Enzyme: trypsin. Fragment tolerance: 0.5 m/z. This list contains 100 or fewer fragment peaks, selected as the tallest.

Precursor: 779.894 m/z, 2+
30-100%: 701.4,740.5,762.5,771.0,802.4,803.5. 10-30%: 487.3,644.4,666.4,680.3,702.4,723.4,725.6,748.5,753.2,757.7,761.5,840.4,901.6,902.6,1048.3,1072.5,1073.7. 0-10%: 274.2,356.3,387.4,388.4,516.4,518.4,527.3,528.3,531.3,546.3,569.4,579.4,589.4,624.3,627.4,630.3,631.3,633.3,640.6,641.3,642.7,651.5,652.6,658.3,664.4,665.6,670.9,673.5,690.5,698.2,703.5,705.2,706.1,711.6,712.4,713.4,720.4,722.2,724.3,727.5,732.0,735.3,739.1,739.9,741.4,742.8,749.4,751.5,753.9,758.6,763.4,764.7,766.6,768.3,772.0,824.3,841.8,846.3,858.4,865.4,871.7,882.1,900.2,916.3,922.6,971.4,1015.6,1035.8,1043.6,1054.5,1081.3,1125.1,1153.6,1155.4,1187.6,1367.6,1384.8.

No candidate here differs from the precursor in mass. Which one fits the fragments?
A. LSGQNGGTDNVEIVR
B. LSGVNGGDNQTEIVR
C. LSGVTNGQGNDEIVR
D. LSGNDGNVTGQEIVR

Answer: D

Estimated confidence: confident, 99%
Explained peaks:
| m/z | ion |
|---|---|
| 274.2 | y2 |
| 387.4 | y3 |
| 487.3 | b5 |
| 527.3 | b6-NH3 |
| 627.4 | y5-NH3 |
| 641.3 | b7-NH3 |
| 644.4 | y5 |
| 658.3 | b7 |
| 701.4 | y6 |
| 702.4 | y6 iso1 |
| 723.4 | y14²⁺ |
| 771.0 | precursor-H2O²⁺ |
| 802.4 | y7 |
| 803.5 | y7 iso1 |
| 840.4 | b9-H2O |
| 858.4 | b9 |
| 901.6 | y8 |
| 902.6 | y8 iso1 |
| 1015.6 | y9 |
| 1043.6 | b11 |
| 1072.5 | y10 |
| 1073.7 | y10 iso1 |
| 1187.6 | y11 |
| 1367.6 | b14-NH3 |
| 1384.8 | b14 |